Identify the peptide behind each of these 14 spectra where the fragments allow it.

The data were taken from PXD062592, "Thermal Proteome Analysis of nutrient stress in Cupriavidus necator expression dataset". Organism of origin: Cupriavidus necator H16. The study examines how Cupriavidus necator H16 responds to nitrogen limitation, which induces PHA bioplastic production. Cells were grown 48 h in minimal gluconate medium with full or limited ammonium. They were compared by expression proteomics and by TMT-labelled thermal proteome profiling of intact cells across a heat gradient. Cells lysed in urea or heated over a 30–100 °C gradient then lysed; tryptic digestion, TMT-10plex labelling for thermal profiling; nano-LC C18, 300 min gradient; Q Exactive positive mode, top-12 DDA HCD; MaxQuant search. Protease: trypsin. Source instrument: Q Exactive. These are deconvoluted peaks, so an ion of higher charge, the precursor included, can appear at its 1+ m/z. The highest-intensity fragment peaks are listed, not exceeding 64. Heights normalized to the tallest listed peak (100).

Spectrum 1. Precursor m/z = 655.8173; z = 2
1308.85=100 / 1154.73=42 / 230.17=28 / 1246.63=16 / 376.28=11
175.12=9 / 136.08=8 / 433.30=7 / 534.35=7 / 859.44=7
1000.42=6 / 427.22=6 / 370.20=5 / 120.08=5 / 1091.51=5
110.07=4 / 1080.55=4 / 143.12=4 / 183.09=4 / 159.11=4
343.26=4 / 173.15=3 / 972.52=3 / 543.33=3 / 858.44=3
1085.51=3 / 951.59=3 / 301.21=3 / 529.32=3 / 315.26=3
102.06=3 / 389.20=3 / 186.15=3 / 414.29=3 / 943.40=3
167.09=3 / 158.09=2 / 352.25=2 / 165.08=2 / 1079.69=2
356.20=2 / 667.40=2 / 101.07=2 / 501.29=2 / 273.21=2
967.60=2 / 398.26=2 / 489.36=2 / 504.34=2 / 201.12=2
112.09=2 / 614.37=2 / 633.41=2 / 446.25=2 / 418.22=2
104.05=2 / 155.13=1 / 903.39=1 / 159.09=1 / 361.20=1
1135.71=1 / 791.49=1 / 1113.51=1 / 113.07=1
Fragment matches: 102.06 imm(E); 104.05 imm(M); 112.09 imm(R-NH3); 158.09 y1-NH3+; 175.12 y1+; 230.17 tag ion; 273.21 a1+; 301.21 b1+; 389.20 y3-CH4SO+; 501.29 b3+; 614.37 b4+; 858.44 b6+
Putative peptide: (+229.16)-AAEIEDM(+15.99)MR, probability 50% or (+229.16)-AAEIEDMM(+15.99)R, probability 40%
From protein: D-beta-hydroxybutyrate dehydrogenase (hbdH1, Q9X6U2)
Organism: Cupriavidus necator

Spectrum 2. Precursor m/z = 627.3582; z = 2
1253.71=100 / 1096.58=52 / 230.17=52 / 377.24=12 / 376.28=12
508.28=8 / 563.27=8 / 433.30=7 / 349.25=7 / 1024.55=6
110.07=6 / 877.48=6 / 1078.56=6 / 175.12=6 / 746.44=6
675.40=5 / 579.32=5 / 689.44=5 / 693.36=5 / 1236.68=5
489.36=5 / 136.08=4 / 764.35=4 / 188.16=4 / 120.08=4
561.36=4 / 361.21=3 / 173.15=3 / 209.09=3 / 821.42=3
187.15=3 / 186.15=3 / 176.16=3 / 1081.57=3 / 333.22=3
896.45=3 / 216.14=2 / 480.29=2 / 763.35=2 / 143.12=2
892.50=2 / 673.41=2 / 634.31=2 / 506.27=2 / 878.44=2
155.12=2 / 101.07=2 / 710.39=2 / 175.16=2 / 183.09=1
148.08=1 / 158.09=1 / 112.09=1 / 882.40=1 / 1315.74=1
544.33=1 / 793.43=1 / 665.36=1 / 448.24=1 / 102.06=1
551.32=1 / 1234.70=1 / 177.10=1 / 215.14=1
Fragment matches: 101.07 imm(Q); 120.08 imm(F); 230.17 tag ion; 349.25 a1+; 376.28 y1+; 377.24 b1+; 433.30 y2+; 480.29 a2+; 508.28 b2+; 544.33 y3-NH3+; 551.32 a3+; 561.36 y3+; 579.32 b3+; 665.36 a4+; 675.40 y4+; 693.36 b4+; 746.44 y5+; 793.43 a5+; 821.42 b5+; 877.48 y6+; 878.44 b6+; 1253.71 parent+
Putative peptide: (+229.16)-FMANQGK(+229.16), probability 99%
Explained intensity: 59%
From protein: DUF2059 domain-containing protein (H16_A0790, Q0KDI4)
Organism: Cupriavidus necator
Order not shown by the fragments: none

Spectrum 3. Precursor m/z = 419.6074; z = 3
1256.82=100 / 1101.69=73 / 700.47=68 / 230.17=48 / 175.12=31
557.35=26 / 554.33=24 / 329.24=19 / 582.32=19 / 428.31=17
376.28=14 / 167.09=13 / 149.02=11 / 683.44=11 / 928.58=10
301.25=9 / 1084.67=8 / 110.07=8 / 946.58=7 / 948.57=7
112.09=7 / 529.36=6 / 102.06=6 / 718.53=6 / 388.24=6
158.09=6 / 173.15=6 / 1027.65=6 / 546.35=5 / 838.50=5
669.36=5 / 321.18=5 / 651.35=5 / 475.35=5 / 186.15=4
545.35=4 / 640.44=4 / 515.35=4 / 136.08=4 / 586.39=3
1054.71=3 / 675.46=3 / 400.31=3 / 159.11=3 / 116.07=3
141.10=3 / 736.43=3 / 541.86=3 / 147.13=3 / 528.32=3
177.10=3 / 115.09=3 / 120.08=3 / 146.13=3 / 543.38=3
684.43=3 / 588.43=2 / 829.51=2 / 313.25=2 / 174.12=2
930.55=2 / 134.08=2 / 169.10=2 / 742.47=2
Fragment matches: 102.06 imm(E); 112.09 imm(R-NH3); 158.09 y1-NH3+; 175.12 y1+; 230.17 tag ion; 301.25 a1+; 329.24 b1+; 400.31 a2+; 428.31 b2+; 515.35 y2-NH3+; 529.36 a3+; 541.86 b6++; 557.35 b3+; 586.39 y3-NH3+; 683.44 y4-NH3+; 700.47 y4+; 829.51 y5+; 928.58 y6+; 1256.82 parent+
Putative peptide: (+229.16)-VVEPAK(+229.16)R, probability 95%
Explained intensity: 55%
From protein: Electron transfer flavoprotein subunit beta (fixA, Q0KDG0)
Organism: Cupriavidus necator
Order not shown by the fragments: P4-K6

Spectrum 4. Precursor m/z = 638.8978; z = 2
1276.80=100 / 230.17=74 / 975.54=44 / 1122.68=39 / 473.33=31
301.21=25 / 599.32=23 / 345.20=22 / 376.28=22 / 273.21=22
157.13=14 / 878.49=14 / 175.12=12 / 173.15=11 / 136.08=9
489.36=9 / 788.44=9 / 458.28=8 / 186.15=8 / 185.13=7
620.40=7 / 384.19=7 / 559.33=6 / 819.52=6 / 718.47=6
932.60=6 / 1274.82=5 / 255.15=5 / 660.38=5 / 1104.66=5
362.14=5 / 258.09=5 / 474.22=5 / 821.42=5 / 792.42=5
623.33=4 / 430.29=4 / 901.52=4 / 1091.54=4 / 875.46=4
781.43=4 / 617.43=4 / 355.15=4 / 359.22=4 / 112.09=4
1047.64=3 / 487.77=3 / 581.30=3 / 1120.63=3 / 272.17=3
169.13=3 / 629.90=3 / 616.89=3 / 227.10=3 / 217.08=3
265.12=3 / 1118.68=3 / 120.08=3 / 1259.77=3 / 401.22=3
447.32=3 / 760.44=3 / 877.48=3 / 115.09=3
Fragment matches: 230.17 tag ion; 345.20 b1+; 376.28 y1+; 430.29 a2+; 458.28 b2+; 489.36 y2+; 559.33 b3+; 617.43 y3+; 629.90 parent-H2O++; 660.38 b4+; 718.47 y4+; 760.44 a5+; 788.44 b5+; 819.52 y5+; 901.52 b6+; 932.60 y6+; 1276.80 parent+
Putative peptide: (+229.16)-DLTTQLK(+229.16), probability 99%
Explained intensity: 43%
From protein: Probable extra-cytoplasmic solute receptor,putative component of transport system, tripartite tricarboxylate transport (TTT) family (H16_A3718, Q0K5E7)
Organism: Cupriavidus necator
Order not shown by the fragments: none

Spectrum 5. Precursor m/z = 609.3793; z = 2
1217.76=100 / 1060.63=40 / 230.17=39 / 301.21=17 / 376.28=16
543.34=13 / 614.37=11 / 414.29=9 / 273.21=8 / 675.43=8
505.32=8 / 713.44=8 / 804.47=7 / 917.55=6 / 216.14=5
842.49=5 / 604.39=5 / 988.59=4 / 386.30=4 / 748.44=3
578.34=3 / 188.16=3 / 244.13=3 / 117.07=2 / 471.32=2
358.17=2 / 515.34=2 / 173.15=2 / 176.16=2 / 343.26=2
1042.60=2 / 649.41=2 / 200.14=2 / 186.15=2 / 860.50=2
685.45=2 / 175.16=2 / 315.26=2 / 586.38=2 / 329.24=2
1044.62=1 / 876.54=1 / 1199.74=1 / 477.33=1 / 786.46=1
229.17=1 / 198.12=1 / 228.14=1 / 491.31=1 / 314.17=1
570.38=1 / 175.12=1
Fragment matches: 230.17 tag ion; 273.21 a1+; 301.21 b1+; 314.17 internal IEA; 376.28 y1+; 386.30 a2+; 414.29 b2+; 505.32 y2+; 515.34 a3+; 543.34 b3+; 586.38 y3-H2O+; 604.39 y3+; 614.37 b4+; 675.43 y4+; 685.45 a5+; 713.44 b5+; 786.46 y5-H2O+; 804.47 y5+; 842.49 b6+; 917.55 y6+; 1217.76 parent+
Putative peptide: (+229.16)-AIEAVEK(+229.16), probability 95%
Explained intensity: 73%
From protein: Nitrogen regulatory protein PII (glnK, Q0KEV0)
Organism: Cupriavidus necator
Order not shown by the fragments: none

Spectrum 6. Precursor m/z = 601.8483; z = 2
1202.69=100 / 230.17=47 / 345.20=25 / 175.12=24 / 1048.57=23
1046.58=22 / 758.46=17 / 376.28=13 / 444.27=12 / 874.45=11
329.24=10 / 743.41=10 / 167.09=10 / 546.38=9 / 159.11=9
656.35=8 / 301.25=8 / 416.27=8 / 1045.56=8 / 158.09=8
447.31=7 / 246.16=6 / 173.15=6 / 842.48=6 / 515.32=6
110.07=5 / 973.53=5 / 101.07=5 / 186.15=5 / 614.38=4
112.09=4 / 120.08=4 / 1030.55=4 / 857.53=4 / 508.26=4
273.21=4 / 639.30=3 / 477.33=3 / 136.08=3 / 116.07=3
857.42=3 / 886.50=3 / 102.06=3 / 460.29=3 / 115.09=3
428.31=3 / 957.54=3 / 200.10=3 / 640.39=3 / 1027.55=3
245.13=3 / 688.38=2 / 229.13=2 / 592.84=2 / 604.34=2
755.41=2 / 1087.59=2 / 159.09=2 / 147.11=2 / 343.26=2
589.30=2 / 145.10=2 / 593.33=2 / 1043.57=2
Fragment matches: 101.07 imm(Q); 112.09 imm(R-NH3); 158.09 y1-NH3+; 159.09 imm(W); 175.12 y1+; 229.13 y2-NH3+; 230.17 tag ion; 246.16 y2+; 301.25 a1+; 329.24 b1+; 515.32 b2+; 589.30 y6+; 592.84 parent-H2O++; 593.33 parent-NH3++; 614.38 b3+; 688.38 y7+; 874.45 y8+; 886.50 b6+; 957.54 b7+; 1202.69 parent+
Putative peptide: (+229.16)-VWVQSGAAR, probability 75%

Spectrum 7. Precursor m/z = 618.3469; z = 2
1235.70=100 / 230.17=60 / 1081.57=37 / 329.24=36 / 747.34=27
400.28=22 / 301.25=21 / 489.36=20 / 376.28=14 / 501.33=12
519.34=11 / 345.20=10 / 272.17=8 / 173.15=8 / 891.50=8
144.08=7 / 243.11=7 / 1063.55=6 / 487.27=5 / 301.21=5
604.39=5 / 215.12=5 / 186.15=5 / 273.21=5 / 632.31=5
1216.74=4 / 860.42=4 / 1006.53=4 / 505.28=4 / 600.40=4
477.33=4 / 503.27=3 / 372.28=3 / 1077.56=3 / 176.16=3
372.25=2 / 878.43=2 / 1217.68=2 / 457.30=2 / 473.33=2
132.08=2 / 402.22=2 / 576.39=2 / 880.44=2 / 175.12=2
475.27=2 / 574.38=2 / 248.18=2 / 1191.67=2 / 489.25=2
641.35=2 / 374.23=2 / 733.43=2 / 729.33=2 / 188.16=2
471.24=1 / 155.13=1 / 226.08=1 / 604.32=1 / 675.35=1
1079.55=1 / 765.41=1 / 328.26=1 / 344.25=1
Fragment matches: 230.17 tag ion; 345.20 b1+; 374.23 a2+; 376.28 y1+; 402.22 b2+; 475.27 a3+; 489.36 y2+; 503.27 b3+; 604.32 a4+; 604.39 y3+; 632.31 b4+; 729.33 b5-H2O+; 733.43 y4+; 747.34 b5+; 860.42 b6+; 891.50 y6+; 1235.70 parent+
Putative peptide: (+229.16)-DGTEDIK(+229.16), probability 90%
Explained intensity: 50%
From protein: CoA transferase subunit B (H16_A1332, Q0KBZ9)
Organism: Cupriavidus necator
Order not shown by the fragments: none

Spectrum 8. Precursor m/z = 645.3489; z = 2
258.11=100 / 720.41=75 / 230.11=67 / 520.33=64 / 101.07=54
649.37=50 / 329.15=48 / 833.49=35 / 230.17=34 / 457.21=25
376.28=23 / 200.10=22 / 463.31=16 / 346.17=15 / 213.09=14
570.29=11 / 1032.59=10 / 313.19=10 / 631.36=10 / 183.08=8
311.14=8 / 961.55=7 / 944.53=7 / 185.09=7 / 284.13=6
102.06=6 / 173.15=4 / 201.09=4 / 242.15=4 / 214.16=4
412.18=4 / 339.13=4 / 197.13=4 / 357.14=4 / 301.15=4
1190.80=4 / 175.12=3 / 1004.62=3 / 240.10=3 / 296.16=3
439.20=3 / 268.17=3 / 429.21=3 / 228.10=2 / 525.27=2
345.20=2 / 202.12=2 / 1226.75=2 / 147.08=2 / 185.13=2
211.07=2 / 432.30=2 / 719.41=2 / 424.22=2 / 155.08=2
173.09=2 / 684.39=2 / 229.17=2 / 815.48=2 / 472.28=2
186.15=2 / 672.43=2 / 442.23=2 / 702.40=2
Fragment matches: 200.10 a2+; 211.07 b2-NH3+; 228.10 b2+; 230.17 tag ion; 301.15 a3+; 311.14 b3-H2O+; 329.15 b3+; 376.28 y1+; 424.22 b4-H2O+; 442.23 b4+; 472.28 y7-H2O++; 520.33 y3+; 944.53 y7-NH3+; 961.55 y7+
Putative peptide: (+42.01)-NATLVDNSGK(+229.16), probability 35%

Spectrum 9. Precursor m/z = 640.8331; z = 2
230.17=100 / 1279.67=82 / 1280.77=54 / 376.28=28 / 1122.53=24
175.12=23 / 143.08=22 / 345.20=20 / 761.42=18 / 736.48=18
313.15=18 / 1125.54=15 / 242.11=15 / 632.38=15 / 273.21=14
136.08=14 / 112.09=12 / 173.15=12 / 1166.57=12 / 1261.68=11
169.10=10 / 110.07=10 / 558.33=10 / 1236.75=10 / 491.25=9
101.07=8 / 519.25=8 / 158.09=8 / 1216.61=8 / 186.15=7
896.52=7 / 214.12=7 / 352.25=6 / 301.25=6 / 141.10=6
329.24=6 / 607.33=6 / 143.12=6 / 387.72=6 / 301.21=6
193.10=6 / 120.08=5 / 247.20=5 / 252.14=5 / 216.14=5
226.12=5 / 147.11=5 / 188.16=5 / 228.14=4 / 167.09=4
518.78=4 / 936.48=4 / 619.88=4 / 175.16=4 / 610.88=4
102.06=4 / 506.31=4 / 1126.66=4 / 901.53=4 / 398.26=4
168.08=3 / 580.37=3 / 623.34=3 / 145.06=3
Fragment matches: none made
Putative peptide: no reliable match

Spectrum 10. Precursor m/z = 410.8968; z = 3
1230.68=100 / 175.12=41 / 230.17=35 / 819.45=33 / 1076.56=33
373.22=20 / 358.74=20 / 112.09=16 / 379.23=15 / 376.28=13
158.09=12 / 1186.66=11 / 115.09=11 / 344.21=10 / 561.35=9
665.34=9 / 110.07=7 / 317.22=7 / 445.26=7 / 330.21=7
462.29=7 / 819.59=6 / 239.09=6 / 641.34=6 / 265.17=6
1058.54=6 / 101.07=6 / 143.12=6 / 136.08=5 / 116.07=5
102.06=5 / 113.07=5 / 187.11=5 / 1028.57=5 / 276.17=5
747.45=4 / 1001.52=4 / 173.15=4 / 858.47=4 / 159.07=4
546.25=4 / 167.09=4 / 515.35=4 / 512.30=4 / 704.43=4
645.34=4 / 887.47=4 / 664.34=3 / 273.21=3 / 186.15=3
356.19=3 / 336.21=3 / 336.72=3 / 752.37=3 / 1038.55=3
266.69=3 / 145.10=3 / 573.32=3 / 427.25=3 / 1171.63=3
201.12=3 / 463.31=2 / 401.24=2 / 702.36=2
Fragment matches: 101.07 imm(Q); 102.06 imm(E); 112.09 imm(R-NH3); 158.09 y1-NH3+; 175.12 y1+; 187.11 y3++; 230.17 tag ion; 265.17 y4++; 276.17 y2+; 344.21 b1+; 356.19 y3-NH3+; 373.22 y3+; 427.25 b2-H2O+; 445.26 b2+; 512.30 y4-NH3+; 573.32 b3+; 641.34 y5-NH3+; 702.36 b4+; 858.47 b5+; 887.47 y7+; 1038.55 b7-H2O+; 1230.68 parent+
Putative peptide: (+229.16)-NTQERPTR, probability 98%
Explained intensity: 50%
From protein: Predicted oligoketide cyclase/lipid transport protein (H16_A2034, Q0KA37)
Organism: Cupriavidus necator
Order not shown by the fragments: none

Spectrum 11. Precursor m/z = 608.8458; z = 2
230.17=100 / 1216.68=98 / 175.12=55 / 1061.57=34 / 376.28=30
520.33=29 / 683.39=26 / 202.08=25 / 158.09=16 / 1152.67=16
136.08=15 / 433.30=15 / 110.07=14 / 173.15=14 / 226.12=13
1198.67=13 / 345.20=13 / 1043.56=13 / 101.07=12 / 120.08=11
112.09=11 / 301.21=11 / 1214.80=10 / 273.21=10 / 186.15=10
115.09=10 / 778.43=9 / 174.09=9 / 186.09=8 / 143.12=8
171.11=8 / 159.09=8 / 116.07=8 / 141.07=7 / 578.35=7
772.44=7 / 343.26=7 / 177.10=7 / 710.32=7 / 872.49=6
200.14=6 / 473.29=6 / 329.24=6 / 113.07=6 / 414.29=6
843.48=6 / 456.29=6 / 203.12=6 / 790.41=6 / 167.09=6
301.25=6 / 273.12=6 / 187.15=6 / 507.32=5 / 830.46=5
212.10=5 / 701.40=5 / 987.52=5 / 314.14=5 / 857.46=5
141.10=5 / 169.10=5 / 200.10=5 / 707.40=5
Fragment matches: 101.07 imm(Q); 112.09 imm(R-NH3); 158.09 y1-NH3+; 175.12 y1+; 230.17 tag ion; 345.20 b1+; 683.39 b5-H2O+; 701.40 b5+; 772.44 b6+; 843.48 b7+; 872.49 y9+; 1216.68 parent+
Putative peptide: (+229.16)-DALTAAAAQR, probability 75%

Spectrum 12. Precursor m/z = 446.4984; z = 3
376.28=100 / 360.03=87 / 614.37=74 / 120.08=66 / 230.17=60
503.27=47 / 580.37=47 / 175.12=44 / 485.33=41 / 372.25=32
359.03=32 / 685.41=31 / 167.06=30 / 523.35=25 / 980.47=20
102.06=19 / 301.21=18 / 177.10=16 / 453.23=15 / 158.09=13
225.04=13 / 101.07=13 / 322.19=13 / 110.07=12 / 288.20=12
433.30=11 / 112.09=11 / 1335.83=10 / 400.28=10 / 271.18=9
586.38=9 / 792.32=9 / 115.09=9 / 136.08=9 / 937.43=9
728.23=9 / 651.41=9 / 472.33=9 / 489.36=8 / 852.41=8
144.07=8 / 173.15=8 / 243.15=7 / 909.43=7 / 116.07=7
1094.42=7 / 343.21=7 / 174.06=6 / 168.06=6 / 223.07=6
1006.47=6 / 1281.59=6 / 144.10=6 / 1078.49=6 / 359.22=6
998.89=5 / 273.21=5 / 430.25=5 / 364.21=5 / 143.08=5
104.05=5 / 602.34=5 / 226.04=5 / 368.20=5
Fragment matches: none made
Putative peptide: no confident match

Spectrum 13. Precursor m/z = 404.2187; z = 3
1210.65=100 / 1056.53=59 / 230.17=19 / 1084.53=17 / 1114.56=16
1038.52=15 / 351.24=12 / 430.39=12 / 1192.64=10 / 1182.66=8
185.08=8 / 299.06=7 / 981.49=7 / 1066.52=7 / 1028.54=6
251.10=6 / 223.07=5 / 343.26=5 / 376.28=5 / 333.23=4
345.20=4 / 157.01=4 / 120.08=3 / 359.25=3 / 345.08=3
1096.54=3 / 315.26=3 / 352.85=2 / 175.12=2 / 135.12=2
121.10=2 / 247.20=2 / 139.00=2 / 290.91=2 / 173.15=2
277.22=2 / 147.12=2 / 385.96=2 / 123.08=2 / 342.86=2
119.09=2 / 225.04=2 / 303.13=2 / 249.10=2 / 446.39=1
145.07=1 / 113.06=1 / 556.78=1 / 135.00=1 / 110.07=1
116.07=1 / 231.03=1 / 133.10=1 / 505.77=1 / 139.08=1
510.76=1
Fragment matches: none made
Putative peptide: no reliable match

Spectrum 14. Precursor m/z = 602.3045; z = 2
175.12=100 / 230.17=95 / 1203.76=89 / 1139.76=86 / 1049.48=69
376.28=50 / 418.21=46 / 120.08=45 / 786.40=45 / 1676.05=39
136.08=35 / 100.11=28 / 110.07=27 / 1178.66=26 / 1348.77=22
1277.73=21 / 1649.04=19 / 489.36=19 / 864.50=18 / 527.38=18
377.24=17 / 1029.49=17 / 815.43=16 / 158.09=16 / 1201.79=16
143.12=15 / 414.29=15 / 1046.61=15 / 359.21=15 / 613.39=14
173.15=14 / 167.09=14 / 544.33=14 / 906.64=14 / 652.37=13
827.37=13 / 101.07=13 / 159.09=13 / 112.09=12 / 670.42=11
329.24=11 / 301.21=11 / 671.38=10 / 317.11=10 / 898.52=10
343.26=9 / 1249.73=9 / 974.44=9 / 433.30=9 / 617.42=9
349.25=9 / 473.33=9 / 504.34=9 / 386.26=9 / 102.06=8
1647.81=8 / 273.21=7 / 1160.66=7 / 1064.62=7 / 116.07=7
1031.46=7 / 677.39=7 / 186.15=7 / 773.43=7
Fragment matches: none made
Putative peptide: no reliable match